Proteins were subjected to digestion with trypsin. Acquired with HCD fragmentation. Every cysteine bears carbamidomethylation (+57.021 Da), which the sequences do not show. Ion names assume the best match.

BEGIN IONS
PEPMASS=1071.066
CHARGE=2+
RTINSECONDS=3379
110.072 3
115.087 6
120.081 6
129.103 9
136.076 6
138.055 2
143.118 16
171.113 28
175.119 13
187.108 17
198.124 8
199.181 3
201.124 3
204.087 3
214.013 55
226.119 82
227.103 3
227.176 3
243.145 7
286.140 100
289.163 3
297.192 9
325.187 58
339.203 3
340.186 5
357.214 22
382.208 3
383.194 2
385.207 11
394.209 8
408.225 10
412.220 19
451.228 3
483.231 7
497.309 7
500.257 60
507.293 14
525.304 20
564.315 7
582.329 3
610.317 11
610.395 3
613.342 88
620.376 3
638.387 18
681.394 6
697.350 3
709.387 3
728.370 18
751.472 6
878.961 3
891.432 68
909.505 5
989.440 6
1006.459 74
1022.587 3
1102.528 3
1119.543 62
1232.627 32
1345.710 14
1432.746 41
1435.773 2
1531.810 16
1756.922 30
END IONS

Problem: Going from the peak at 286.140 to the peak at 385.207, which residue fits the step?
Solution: The gap amounts to 99.067; the matching residue is valine (V) at residue mass 99.068.

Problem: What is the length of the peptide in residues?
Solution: Peptide length = 19 residues.

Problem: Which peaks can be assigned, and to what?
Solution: imm. Y (136.076), a2 (143.118), b2 (171.113), y1 (175.119), VS internal (187.108), PQ-CO internal (198.124), LI-CO internal (199.181), SL internal (201.124), PQ internal (226.119), LI internal (227.176), b3 (286.140), y2 (289.163), VPQ internal (325.187), a4 (357.214), b4 (385.207), PQVS internal (412.220), y4-NH3 (483.231), y4 (500.257), PQVSL internal (525.304), a6 (582.329), b6 (610.317), y5 (613.342), PQVSLI internal (638.387), a7 (681.394), b7 (709.387), y6 (728.370), y15++ (878.961), y7 (891.432), b9 (909.505), y8-NH3 (989.440), y8 (1006.459), b10 (1022.587), y9 (1119.543), y10 (1232.627), y11 (1345.710), y12 (1432.746), y13 (1531.810), y15 (1756.922)

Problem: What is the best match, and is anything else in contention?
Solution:
1) GLDVPQVSLIIN(deam)YDLPNNR (99%)

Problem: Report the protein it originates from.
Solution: Eukaryotic initiation factor 4A-III (EIF4A3, P38919, Homo sapiens), residues 340 to 358.